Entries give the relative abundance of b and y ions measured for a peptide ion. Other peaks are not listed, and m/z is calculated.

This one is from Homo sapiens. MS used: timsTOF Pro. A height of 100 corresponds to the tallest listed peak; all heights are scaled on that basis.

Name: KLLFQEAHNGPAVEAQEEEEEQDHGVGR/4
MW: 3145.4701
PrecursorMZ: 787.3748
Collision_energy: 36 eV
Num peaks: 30
232.1404 69 y2
388.2303 53 y4
449.2123 57 y8^2
484.2716 52 b8^2
502.3388 48 b4
525.2892 35 y5
541.2931 9 b9^2
569.8038 89 b10^2
578.2549 55 y10^2
618.3302 37 b11^2
640.3162 48 y6
653.8488 68 b12^2
759.4399 19 b6
767.9042 10 b14^2
768.3748 37 y7
771.3268 62 y13^2
806.8453 71 y14^2
867.4521 43 b16^2
871.3666 100 y15^2
897.4173 22 y8
920.9008 54 y16^2
931.9734 43 b17^2
1026.4600 45 y9
1033.4565 61 y19^2
1061.0160 31 b19^2
1081.5789 49 b9
1090.4780 22 y20^2
1159.0074 67 y21^2
1190.0586 64 b21^2
1405.7587 19 b13

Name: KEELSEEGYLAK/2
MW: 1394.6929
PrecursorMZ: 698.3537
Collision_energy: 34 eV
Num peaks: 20
218.1499 87 y2
258.1448 50 b2
331.2340 55 y3
387.1874 53 b3
494.2973 45 y4
500.2715 31 b4
551.3188 62 y5
587.3035 36 b5
680.3614 88 y6
716.3461 31 b6
809.4039 44 y7
845.3887 30 b7
896.4360 100 y8
902.4102 17 b8
1009.5201 42 y9
1065.4735 34 b9
1138.5626 52 y10
1178.5576 21 b10
1249.5947 20 b11
1267.6052 38 y11

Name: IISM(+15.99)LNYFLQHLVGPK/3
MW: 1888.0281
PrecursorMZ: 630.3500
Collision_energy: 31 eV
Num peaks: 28
227.1754 53 b2
301.1870 68 y3
314.2074 37 b3
400.2554 64 y4
461.2428 72 b4
513.3395 61 y5
519.8083 30 y9^2
574.3269 41 b5
601.3400 64 y10^2
650.3984 64 y6
658.3615 58 y11^2
688.3698 8 b6
714.9036 63 y12^2
778.4570 34 y7
788.4213 57 y13^2
823.4422 8 b14^2
831.9373 90 y14^2
851.4332 20 b7
871.9686 52 b15^2
888.4793 53 y15^2
891.5411 100 y8
998.5016 19 b8
1038.6095 56 y9
1201.6729 11 y10
1239.6442 20 b10
1315.7157 53 y11
1376.7031 9 b11
1428.7998 20 y12

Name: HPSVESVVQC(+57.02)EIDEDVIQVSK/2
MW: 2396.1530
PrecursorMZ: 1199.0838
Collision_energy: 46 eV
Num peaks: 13
234.1448 88 y2
235.1190 66 b2
322.1510 25 b3
333.2133 35 y3
461.2718 100 y4
550.2620 75 b5
574.3559 31 y5
673.4243 10 y6
736.3624 64 b7
788.4512 24 y7
835.4308 54 b8
1145.6049 29 y10
1434.6781 21 y12

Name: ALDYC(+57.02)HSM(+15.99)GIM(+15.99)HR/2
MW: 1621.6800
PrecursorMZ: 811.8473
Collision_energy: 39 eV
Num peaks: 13
300.1554 74 b3
459.2133 30 y3
463.2187 79 b4
572.2973 40 y4
623.2494 66 b5
629.3188 100 y5
760.3083 38 b6
776.3542 16 y6
847.3403 95 b7
863.3862 49 y7
994.3757 13 b8
1000.4451 48 y8
1164.4812 29 b10

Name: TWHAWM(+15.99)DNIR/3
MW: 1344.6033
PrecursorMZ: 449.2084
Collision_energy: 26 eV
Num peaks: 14
288.1343 27 b2
288.2030 17 y2
402.2459 58 y3
425.1932 45 b3
425.6974 13 y6^2
496.2303 34 b4
517.2729 100 y4
529.7454 44 y8^2
622.7851 15 y9^2
664.3083 17 y5
682.3096 22 b5
850.3876 21 y6
921.4247 11 y7
944.3719 13 b7